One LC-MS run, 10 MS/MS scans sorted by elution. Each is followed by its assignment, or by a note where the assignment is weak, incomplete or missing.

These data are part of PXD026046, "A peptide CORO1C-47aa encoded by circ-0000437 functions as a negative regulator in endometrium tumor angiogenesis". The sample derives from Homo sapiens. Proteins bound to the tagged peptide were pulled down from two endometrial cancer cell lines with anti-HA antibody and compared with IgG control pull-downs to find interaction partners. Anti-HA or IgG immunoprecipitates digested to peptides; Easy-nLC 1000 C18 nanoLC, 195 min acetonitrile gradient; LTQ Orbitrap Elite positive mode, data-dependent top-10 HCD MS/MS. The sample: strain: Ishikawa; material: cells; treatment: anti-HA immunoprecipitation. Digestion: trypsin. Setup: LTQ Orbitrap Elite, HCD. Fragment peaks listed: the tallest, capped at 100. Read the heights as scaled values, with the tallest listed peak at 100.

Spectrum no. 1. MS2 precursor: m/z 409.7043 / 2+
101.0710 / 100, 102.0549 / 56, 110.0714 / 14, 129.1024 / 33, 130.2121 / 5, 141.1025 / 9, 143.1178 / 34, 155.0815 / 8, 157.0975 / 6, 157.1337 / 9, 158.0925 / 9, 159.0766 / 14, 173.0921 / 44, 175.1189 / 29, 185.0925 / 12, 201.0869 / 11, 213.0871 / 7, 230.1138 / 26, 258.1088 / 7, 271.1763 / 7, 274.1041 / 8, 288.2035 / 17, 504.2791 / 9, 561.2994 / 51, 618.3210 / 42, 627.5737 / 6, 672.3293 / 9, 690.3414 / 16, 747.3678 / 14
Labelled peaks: y(1) +R at 175.1189, y(2) +I at 288.2035, y(4) +SE at 504.2791, y(5) +G at 561.2994, y(6) +E at 690.3414, b(2) +(cam)-AE at 258.1088, y(1)-NH3 at 158.0925, y(2)-NH3 at 271.1763, y(6)-H2O at 672.3293, a(1) at 101.0710, a(2) at 230.1138, int EGS at 274.1041, immonium E at 102.0549
Ranking: {"(cam)-AEGSEIR": "70%"}

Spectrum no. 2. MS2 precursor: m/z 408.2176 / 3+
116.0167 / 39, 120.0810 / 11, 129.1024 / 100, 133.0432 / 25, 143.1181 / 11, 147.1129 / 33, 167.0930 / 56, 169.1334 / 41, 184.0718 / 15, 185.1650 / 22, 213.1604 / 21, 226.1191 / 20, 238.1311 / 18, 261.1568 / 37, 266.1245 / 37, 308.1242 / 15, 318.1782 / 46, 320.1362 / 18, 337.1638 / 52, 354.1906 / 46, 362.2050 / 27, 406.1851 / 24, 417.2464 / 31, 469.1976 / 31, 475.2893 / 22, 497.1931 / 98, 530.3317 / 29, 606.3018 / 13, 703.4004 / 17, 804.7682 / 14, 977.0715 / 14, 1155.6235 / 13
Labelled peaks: y(1) +K at 147.1129, y(2) +N at 261.1568, y(3) +G at 318.1782, y(4) +V at 417.2464, y(5) +L at 530.3317, b(2) +(cam)-HA at 266.1245, b(3) +A at 337.1638, b(4) +C(cam) at 497.1931, y(1)-H2O at 129.1024, a(1) at 167.0930, a(2) at 238.1311, a(4) at 469.1976, int VL-CO at 185.1650, int VL at 213.1604, immonium C(cam) at 133.0432
Ranking: {"(cam)-HAAC(cam)PVLVGNK": "55%", "H(cam)AAC(cam)PVLVGNK": "20%"}
The fragments leave the site open.

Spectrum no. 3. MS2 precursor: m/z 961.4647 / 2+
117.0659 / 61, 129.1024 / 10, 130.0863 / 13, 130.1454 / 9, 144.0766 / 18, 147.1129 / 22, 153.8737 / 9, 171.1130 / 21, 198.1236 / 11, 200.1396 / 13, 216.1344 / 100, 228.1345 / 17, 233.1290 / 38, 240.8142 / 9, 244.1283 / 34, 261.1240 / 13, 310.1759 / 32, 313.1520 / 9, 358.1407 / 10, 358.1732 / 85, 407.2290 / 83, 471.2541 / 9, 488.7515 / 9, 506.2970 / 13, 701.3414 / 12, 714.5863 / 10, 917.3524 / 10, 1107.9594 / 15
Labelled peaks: y(1) +K at 147.1129, y(2) +Y at 310.1759, y(3) +P at 407.2290, y(4) +V at 506.2970, b(2) +(cam)-SV at 244.1283, b(3) +N at 358.1732, b(4) +L at 471.2541, b(6) +TE at 701.3414, y(1)-H2O at 129.1024, y(1)-NH3 at 130.0863, a(1) at 117.0659, a(2) at 216.1344, int AV at 171.1130, int NL-CO at 200.1396, int NL at 228.1345, int PY-CO at 233.1290, int PY at 261.1240
Ranking: {"(cam)-SVNLTEQNSNNSAVPYK": "70%"}

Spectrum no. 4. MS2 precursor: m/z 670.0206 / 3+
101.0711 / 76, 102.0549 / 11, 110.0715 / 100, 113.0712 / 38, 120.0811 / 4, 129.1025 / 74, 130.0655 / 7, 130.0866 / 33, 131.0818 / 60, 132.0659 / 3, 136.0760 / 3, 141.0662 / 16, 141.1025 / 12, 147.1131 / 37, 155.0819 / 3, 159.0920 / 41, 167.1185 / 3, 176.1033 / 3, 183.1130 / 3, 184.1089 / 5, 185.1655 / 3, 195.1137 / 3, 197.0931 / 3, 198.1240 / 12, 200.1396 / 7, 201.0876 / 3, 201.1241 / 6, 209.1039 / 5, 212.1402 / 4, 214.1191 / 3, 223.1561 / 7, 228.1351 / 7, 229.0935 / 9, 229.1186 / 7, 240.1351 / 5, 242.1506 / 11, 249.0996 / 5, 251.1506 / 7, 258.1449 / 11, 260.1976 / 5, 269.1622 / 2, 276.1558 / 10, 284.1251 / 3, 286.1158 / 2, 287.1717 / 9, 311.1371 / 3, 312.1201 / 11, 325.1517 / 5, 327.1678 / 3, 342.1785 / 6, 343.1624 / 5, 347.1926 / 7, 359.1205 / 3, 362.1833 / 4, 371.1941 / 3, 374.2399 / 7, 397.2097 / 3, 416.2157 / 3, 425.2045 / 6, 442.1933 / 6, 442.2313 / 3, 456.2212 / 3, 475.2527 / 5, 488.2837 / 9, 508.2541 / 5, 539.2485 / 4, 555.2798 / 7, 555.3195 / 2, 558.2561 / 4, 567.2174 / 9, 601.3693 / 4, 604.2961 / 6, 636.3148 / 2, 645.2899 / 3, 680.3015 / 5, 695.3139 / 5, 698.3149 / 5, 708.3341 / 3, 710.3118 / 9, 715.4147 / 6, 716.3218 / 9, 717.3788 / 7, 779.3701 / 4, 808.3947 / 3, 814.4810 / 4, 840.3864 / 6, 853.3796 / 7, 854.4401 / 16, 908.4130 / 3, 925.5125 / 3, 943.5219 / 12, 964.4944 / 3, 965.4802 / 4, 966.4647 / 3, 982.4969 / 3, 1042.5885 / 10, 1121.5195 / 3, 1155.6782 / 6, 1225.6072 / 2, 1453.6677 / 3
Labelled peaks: y(1) +K at 147.1131, y(2) +I at 260.1976, y(3) +N at 374.2399, y(4) +N at 488.2837, y(5) +L at 601.3693, y(6) +N at 715.4147, y(7) +V at 814.4810, y(8) +E at 943.5219, y(9) +V at 1042.5885, y(10) +L at 1155.6782, b(2) +(cam)-TK at 287.1717, b(3) +E at 416.2157, b(5) +ND at 645.2899, b(6) +A at 716.3218, b(7) +H at 853.3796, b(8) +L at 966.4647, y(1)-H2O at 129.1025, y(1)-NH3 at 130.0866, y(8)-H2O at 925.5125, b(2)-H2O at 269.1622, b(6)-H2O at 698.3149, a(1) at 131.0818, int EVN-H2O at 325.1517, int NLN at 342.1785, int EVN at 343.1624, int END at 359.1205, int VEVN at 442.2313, int NLNN at 456.2212, immonium E at 102.0549, immonium H at 110.0715
Ranking: {"(cam)-TKENDAHLVEVNLNNIK": "75%"}

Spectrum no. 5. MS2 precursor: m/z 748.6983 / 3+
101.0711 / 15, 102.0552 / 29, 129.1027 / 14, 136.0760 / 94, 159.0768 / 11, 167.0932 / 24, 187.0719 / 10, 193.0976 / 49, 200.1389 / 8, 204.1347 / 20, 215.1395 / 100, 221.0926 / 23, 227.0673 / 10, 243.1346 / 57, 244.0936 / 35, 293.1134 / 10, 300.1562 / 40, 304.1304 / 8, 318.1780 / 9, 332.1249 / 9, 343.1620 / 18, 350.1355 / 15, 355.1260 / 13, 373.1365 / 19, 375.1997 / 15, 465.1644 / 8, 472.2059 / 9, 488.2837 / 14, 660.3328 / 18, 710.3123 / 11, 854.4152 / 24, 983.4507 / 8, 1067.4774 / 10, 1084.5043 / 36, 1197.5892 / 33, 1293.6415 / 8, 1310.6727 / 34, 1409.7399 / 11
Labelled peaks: y(2) +GK at 204.1347, y(3) +N at 318.1780, y(4) +G at 375.1997, y(5) +L at 488.2837, y(7) +GD at 660.3328, y(8) +H(cam) at 854.4152, y(9) +E at 983.4507, y(10) +T at 1084.5043, y(11) +I at 1197.5892, y(12) +L at 1310.6727, y(13) +V at 1409.7399, b(2) +IE at 243.1346, b(3) +G at 300.1562, y(1)-H2O at 129.1027, y(10)-NH3 at 1067.4774, y(12)-NH3 at 1293.6415, a(2) at 215.1395, int EG-CO at 159.0768, int EG at 187.0719, int GY-CO at 193.0976, int GY at 221.0926, int DQ at 244.0936, int YE at 293.1134, int EGY-H2O at 332.1249, int DQV at 343.1620, int EGY at 350.1355, int EDQ-H2O at 355.1260, int EDQ at 373.1365, int GYED at 465.1644, int EDQV at 472.2059, immonium Q at 101.0711, immonium E at 102.0552, immonium Y at 136.0760
Ranking: {"IEGYEDQVLITEH(cam)GDLGNGK": "70%"}

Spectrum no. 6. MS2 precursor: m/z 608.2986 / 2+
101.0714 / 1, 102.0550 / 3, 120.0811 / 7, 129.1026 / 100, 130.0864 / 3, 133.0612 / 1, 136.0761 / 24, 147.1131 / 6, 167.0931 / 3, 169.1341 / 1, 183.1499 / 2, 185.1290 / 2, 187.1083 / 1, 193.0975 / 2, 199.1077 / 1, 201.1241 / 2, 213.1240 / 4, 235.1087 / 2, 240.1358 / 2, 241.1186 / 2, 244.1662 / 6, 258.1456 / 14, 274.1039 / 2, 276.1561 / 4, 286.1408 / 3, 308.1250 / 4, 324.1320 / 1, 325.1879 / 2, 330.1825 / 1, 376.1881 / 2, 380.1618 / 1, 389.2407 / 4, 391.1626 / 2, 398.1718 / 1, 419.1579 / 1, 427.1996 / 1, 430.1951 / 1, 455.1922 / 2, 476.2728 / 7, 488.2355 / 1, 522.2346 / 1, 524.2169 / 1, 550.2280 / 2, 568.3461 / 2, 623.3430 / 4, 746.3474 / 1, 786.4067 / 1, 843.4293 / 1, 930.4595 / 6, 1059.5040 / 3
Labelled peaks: y(1) +K at 147.1131, y(2) +E at 276.1561, y(3) +L at 389.2407, y(4) +S at 476.2728, y(5) +F at 623.3430, y(6) +Y at 786.4067, y(7) +G at 843.4293, y(8) +S at 930.4595, y(9) +E at 1059.5040, b(2) +(cam)-VE at 286.1408, b(4) +SG at 430.1951, y(1)-NH3 at 130.0864, a(1) at 129.1026, a(2) at 258.1456, int SL at 201.1241, int FS at 235.1087, int ESG at 274.1039, int SGY at 308.1250, int YFS-H2O at 380.1618, int YFS at 398.1718, int SGYF at 455.1922, immonium E at 102.0550, immonium F at 120.0811, immonium Y at 136.0761
Ranking: {"(cam)-VESGYFSLEK": "90%"}
PTMs: carbamidomethylation on the N-terminus; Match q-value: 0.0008

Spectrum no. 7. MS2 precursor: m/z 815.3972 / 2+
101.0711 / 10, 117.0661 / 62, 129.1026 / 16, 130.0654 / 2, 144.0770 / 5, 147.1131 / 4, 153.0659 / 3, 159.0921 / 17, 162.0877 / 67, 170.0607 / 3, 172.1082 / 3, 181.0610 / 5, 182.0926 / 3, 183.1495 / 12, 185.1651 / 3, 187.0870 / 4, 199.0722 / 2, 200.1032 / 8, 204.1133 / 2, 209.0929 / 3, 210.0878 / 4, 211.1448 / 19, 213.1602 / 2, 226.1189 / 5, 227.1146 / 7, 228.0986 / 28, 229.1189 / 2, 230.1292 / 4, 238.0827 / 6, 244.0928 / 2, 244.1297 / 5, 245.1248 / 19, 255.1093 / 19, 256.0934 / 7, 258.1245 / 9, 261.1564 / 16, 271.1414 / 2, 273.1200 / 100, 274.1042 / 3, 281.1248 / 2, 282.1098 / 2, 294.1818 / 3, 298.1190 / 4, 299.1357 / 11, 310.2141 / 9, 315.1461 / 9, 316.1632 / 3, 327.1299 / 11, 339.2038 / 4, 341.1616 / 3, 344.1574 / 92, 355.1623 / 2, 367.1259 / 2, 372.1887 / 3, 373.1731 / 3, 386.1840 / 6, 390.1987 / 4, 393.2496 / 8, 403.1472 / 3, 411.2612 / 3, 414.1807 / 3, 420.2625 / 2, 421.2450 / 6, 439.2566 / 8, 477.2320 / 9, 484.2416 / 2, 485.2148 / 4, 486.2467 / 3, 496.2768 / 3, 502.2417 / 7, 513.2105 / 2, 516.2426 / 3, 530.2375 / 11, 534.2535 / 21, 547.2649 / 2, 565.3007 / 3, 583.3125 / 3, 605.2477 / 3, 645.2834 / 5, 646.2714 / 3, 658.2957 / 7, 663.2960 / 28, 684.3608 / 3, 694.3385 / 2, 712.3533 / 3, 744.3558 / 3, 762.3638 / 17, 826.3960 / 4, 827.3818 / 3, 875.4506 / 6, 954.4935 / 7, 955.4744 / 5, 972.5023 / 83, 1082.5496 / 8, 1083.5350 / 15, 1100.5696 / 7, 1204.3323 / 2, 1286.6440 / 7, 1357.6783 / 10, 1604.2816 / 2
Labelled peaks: y(1) +K at 147.1131, y(2) +N at 261.1564, y(3) +E at 390.1987, y(4) +S at 477.2320, y(5) +G at 534.2535, y(6) +E at 663.2960, y(7) +V at 762.3638, y(8) +L at 875.4506, y(9) +P at 972.5023, y(10) +Q at 1100.5696, y(11) +W at 1286.6440, y(12) +A at 1357.6783, b(2) +(cam)-SQ at 273.1200, b(3) +A at 344.1574, b(4) +W at 530.2375, b(5) +Q at 658.2957, y(1)-H2O at 129.1026, y(2)-NH3 at 244.1297, y(3)-H2O at 372.1887, y(3)-NH3 at 373.1731, y(5)-H2O at 516.2426, y(6)-H2O at 645.2834, y(6)-NH3 at 646.2714, y(7)-H2O at 744.3558, y(9)-H2O at 954.4935, y(9)-NH3 at 955.4744, y(10)-H2O at 1082.5496, y(10)-NH3 at 1083.5350, b(2)-H2O at 255.1093, b(2)-NH3 at 256.0934, b(3)-NH3 at 327.1299, b(4)-NH3 at 513.2105, a(1) at 117.0661, a(2) at 245.1248, a(3) at 316.1632, a(4) at 502.2417, int QA-CO at 172.1082, int PL-CO at 183.1495, int LV-CO at 185.1651, int QA at 200.1032, int PL at 211.1448, int LV at 213.1602, int QP at 226.1189, int VE at 229.1189, int AW-CO at 230.1292, int EN at 244.0928, int AW at 258.1245, int EGS at 274.1042, int PLV at 310.2141, int WQ at 315.1461, int QPL at 339.2038, int QAW at 386.1840, int EGSE at 403.1472, int PLVE at 439.2566, int PLVEG at 496.2768, int PLVEGS at 583.3125, immonium Q at 101.0711, immonium W at 159.0921
Ranking: {"(cam)-SQAWQPLVEGSENK": "75%"}

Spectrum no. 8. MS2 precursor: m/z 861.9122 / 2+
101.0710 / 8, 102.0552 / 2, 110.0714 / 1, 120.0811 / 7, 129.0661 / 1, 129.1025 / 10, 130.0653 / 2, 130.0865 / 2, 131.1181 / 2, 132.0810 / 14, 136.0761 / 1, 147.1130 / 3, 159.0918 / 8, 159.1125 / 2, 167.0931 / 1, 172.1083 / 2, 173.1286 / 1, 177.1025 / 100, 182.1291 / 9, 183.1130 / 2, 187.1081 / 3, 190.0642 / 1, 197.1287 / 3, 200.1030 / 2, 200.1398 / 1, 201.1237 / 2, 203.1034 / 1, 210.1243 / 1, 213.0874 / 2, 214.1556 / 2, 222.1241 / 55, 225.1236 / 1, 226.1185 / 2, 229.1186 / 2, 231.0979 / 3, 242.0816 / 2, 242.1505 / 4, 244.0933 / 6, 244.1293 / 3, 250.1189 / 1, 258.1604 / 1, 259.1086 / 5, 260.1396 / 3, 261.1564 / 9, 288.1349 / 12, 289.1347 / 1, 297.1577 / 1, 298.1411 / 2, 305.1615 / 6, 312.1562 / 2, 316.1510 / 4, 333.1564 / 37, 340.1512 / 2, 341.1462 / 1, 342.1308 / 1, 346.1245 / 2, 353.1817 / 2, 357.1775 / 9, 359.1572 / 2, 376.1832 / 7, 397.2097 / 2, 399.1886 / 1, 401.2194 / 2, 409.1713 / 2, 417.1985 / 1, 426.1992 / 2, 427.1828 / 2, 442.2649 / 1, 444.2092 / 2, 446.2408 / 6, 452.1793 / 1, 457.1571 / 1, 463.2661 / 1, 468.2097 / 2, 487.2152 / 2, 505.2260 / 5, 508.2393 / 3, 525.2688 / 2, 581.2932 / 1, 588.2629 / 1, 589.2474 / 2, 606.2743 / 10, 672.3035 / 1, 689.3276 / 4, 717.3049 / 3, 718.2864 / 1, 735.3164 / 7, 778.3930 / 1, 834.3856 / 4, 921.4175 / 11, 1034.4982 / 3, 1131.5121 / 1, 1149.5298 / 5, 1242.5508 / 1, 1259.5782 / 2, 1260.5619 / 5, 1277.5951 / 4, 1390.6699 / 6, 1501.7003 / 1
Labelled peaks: y(1) +K at 147.1130, y(2) +N at 261.1564, y(3) +D at 376.1832, y(4) +E at 505.2260, y(5) +T at 606.2743, y(6) +E at 735.3164, y(7) +V at 834.3856, y(8) +S at 921.4175, y(9) +I at 1034.4982, y(10) +D at 1149.5298, y(11) +Q at 1277.5951, y(12) +I at 1390.6699, b(2) +(cam)-FQ at 333.1564, b(3) +I at 446.2408, b(5) +QD at 689.3276, y(1)-H2O at 129.1025, y(1)-NH3 at 130.0865, y(2)-NH3 at 244.1293, y(3)-NH3 at 359.1572, y(4)-H2O at 487.2152, y(5)-H2O at 588.2629, y(5)-NH3 at 589.2474, y(6)-H2O at 717.3049, y(6)-NH3 at 718.2864, y(10)-H2O at 1131.5121, y(11)-H2O at 1259.5782, y(11)-NH3 at 1260.5619, y(13)-NH3 at 1501.7003, b(5)-NH3 at 672.3035, a(1) at 177.1025, a(2) at 305.1615, int SV-CO at 159.1125, int IS-CO at 173.1286, int IS-H2O at 183.1130, int SV at 187.1081, int IS at 201.1237, int ET-CO at 203.1034, int ET-H2O at 213.0874, int QI-CO at 214.1556, int DI at 229.1186, int ET at 231.0979, int QI at 242.1505, int QD at 244.0933, int DIS-H2O at 298.1411, int DIS at 316.1510, int TED at 346.1245, int IQD at 357.1775, int SVET at 417.1985, int QDIS at 444.2092, immonium Q at 101.0710, immonium E at 102.0552, immonium F at 120.0811
Ranking: {"(cam)-FQIQDISVETEDNK": "75%"}

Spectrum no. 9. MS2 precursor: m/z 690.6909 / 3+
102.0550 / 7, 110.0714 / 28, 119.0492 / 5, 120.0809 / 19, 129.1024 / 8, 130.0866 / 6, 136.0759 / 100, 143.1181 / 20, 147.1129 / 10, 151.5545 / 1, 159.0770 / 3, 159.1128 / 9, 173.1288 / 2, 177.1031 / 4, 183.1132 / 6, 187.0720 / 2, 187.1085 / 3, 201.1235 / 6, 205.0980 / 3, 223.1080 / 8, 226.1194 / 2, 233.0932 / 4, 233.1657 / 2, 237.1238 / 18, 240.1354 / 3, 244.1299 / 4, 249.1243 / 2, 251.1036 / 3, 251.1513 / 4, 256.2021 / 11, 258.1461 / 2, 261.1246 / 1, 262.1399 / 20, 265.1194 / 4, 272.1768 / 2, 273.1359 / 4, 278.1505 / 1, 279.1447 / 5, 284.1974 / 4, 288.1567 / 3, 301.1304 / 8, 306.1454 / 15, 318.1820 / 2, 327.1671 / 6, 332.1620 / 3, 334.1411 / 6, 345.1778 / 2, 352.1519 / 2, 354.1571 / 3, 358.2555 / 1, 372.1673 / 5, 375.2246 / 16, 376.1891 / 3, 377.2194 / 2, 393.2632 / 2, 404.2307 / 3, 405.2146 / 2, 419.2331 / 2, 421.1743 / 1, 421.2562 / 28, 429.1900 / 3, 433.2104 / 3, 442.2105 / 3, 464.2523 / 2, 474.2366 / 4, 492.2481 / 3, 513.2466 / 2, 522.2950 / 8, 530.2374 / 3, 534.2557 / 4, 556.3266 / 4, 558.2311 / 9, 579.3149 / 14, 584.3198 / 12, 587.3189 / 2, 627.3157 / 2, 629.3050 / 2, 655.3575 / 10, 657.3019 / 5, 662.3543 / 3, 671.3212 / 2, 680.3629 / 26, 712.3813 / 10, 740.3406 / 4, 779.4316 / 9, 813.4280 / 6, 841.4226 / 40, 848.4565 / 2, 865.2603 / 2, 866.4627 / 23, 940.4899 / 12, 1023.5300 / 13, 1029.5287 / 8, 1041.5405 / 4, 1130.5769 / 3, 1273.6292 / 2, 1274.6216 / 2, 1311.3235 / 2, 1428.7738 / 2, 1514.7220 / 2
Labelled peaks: y(1) +K at 147.1129, y(2) +D at 262.1399, y(3) +L at 375.2246, y(4) +F at 522.2950, y(5) +G at 579.3149, y(6) +T at 680.3629, y(7) +V at 779.4316, y(8) +S at 866.4627, y(9) +Y at 1029.5287, y(10) +T at 1130.5769, b(2) +(cam)-LL at 284.1974, b(3) +H at 421.2562, b(4) +Y at 584.3198, b(5) +A at 655.3575, b(6) +G at 712.3813, b(7) +E at 841.4226, b(8) +V at 940.4899, b(9) +T at 1041.5405, y(1)-H2O at 129.1024, y(1)-NH3 at 130.0866, y(2)-H2O at 244.1299, y(6)-H2O at 662.3543, y(8)-H2O at 848.4565, b(9)-H2O at 1023.5300, b(11)-H2O at 1273.6292, a(1) at 143.1181, a(2) at 256.2021, a(3) at 393.2632, a(4) at 556.3266, a(7) at 813.4280, int TG at 159.0770, int SV-CO at 159.1128, int VT-CO at 173.1288, int GF-CO at 177.1031, int VT-H2O at 183.1132, int GE at 187.0720, int SV at 187.1085, int VT at 201.1235, int GF at 205.0980, int YS-CO at 223.1080, int YS-H2O at 233.0932, int TY-CO at 237.1238, int VTG-H2O at 240.1354, int YS at 251.1036, int LH at 251.1513, int VTG at 258.1461, int TY at 265.1194, int HY-CO at 273.1359, int SVT at 288.1567, int HY at 301.1304, int TGF at 306.1454, int GFL at 318.1820, int TYS-H2O at 334.1411, int SVTG at 345.1778, int TYS at 352.1519, int HYA at 372.1673, int FLD at 376.1891, int VTGF at 405.2146, int TGFL at 419.2331, int YAGE at 421.1743, int HYAG at 429.1900, int GFLD at 433.2104, immonium E at 102.0550, immonium H at 110.0714, immonium F at 120.0809, immonium Y at 136.0759, b(11)-H2O M+1 at 1274.6216
Ranking: {"(cam)-LLHYAGEVTYSVTGFLDK": "70%"}

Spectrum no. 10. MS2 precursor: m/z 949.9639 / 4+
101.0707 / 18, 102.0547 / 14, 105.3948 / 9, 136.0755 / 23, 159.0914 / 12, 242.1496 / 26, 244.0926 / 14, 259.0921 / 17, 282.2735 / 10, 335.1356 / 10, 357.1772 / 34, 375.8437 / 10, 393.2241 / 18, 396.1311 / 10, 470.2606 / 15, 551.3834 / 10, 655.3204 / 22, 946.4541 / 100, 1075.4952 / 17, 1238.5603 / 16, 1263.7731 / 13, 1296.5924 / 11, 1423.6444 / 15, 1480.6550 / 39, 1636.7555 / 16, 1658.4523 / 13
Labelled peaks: y(3) +FAR at 393.2241, y(5) +FD at 655.3204, y(7) +PH(cam) at 946.4541, y(8) +E at 1075.4952, y(9) +Y at 1238.5603, y(11) +GQ at 1423.6444, y(12) +G at 1480.6550, y(14) +GV at 1636.7555, b(2) +IQ at 242.1496, b(3) +D at 357.1772, b(4) +L at 470.2606, int QD at 244.0926, int EE at 259.0921, int NYG at 335.1356, immonium Q at 101.0707, immonium E at 102.0547, immonium Y at 136.0755
Ranking: {"IQDLTGLDVSTAEELQVANYGVGGQYEPH(cam)FDFAR": "40%"}